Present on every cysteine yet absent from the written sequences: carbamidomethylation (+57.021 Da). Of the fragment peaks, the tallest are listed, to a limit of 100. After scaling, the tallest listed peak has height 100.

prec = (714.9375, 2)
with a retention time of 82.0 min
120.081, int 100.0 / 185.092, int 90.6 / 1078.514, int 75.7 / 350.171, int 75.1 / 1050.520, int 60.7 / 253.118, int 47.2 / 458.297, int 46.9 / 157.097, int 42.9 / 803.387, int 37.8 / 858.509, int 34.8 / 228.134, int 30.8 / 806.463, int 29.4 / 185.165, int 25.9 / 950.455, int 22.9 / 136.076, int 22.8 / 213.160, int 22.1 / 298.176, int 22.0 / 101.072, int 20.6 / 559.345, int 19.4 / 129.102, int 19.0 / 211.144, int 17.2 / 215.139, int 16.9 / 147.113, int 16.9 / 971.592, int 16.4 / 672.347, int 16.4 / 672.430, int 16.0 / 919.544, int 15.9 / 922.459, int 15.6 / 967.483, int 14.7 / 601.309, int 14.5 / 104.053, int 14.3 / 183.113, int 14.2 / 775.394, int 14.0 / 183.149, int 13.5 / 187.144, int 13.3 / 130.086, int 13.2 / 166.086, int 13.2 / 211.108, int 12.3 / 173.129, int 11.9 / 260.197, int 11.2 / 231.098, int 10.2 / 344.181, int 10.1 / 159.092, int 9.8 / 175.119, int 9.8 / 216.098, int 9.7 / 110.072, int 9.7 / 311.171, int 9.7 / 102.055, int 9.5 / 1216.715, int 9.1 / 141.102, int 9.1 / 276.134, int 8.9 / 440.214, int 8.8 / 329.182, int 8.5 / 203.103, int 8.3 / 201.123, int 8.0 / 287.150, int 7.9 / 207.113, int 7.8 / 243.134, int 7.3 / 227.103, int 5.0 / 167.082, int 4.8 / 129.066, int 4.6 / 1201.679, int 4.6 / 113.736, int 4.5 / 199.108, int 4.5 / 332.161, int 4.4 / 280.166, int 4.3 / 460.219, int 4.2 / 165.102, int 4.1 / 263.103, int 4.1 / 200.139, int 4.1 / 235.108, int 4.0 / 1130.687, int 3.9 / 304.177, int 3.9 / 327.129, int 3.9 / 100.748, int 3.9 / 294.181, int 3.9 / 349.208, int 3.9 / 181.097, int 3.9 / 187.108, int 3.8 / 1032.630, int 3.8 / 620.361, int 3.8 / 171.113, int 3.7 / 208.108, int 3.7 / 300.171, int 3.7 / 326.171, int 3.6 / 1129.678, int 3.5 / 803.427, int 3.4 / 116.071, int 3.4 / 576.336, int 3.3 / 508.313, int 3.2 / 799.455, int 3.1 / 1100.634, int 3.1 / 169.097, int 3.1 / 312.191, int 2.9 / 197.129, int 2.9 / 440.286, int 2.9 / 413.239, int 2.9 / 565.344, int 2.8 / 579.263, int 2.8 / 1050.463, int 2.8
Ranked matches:
#1 LVSPLISVSLATTK (probable)
Molecular formula: C65H117N15O20; Matched intensity: 12%; Cleavages seen: 8 of 13; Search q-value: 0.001; Stretches of unproven order: L1-V2, S7-V8, S9-A11
Labelled peaks:
  129.102 y1-H2O
  130.086 y1-NH3
  147.113 y1
  185.165 a2
  213.160 b2
  349.208 y3
  565.344 y11^2
  620.361 y6
  806.463 y8
  919.544 y9
  1032.630 y10
  1129.678 y11
  1130.687 y11 M+1
  1216.715 y12

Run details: Enzyme: trypsin. Instrument for these spectra: Q Exactive.